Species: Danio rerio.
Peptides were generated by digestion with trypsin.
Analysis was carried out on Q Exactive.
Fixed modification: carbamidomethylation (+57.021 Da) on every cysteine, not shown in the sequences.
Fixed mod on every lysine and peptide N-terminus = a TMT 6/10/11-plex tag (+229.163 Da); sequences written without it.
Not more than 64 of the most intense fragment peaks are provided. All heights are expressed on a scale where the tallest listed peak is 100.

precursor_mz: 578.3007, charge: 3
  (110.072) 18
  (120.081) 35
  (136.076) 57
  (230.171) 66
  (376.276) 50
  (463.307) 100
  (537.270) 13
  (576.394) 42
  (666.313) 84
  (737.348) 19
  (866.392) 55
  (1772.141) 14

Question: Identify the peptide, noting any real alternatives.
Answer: FCEAEQYLSK (confident)

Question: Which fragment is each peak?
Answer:
120.081,immonium F
136.076,immonium Y
230.171,tag ion
376.276,y1
463.307,y2
537.270,b2
576.394,y3
666.313,b3
737.348,b4
866.392,b5